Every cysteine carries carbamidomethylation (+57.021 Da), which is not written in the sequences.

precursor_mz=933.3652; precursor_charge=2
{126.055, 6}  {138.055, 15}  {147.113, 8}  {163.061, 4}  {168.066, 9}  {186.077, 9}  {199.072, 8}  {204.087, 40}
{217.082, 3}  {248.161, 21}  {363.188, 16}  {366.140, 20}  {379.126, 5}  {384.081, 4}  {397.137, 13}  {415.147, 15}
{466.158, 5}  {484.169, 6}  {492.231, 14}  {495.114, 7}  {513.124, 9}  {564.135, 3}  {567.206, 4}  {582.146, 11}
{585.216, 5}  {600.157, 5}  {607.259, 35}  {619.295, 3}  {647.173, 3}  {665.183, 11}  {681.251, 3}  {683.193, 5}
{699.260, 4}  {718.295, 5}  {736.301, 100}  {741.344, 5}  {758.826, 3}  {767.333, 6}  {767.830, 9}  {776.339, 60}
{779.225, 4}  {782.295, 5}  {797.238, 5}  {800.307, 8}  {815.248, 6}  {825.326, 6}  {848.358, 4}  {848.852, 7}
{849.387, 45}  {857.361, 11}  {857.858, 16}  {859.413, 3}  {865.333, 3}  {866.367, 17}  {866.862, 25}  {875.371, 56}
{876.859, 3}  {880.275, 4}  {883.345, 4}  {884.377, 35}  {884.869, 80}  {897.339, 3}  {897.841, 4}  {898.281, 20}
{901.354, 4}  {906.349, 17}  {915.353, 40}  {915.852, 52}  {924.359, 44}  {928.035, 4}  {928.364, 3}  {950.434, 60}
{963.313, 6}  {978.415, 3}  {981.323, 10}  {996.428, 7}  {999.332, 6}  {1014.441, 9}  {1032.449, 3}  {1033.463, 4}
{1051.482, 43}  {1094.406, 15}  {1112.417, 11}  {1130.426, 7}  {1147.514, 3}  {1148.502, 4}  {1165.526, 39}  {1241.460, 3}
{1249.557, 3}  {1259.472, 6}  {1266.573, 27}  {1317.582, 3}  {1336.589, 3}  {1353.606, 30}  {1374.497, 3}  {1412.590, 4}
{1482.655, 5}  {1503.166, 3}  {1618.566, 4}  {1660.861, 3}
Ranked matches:
- ESS[+79.9663]ESTNTTIEDEDTK (prob. 98%)
Mods: phosphorylation on S3
Formula: C69H113N18O40P
Mass error: +3.2 ppm
Intensity explained: 54%
Bond coverage: 14 of 15
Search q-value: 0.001
Stretches of unproven order: E1-S2
Fragment annotation: 736.30 is y6 | 950.43 is y8 | 776.34 is y14-H3PO4^2 | 849.39 is y7 | 924.36 is prec-H2O^2 | 1051.48 is y9 | 1165.53 is y10 | 884.38 is prec-H3PO4^2 | 607.26 is y5 | 1353.61 is y12 | 1266.57 is y11 | 248.16 is y2 | 898.28 is b8-H2O | 363.19 is y3 | 415.15 is b4-H3PO4 | 492.23 is y4 | 582.15 is b5-H2O | 1112.42 is b10-H2O | 513.12 is b4 | 147.11 is y1 | 199.07 is b2-H2O | 495.11 is b4-H2O | 1130.43 is b10 | 999.33 is b9-H2O | 815.25 is b7 | 1259.47 is b11 | 825.33 is y14^2 | 1482.66 is y13 | 718.30 is y6-H2O | 600.16 is b5 | 683.19 is b6-H2O | 797.24 is b7-H2O | 1148.50 is y10-NH3 | 1618.57 is b14 | 384.08 is b3 | 1033.46 is y9-H2O | 1249.56 is y11-NH3 | 1374.50 is b12 | 1147.51 is y10-H2O | 217.08 is b2 | 1032.45 is b10-H3PO4 | 1336.59 is y12-NH3 | 1241.46 is b11-H2O

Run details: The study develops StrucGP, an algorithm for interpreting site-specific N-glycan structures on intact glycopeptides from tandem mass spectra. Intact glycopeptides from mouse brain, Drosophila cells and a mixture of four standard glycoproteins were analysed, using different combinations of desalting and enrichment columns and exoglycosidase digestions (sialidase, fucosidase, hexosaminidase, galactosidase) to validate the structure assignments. Proteins reduced (DTT), alkylated (iodoacetamide), trypsin digested twice, desalted on C18/HLB; intact glycopeptides enriched by Oasis MAX and/or ZIC-HILIC in different orders; some treated with exoglycosidases; LC-MS/MS on Orbitrap Fusion Lumos with stepped collision energy. Recorded for this sample: organism: Mus musculus; material: brain; treatment: sialidase. The proteins underwent trypsin digestion. Acquired on Orbitrap Fusion Lumos with HCD.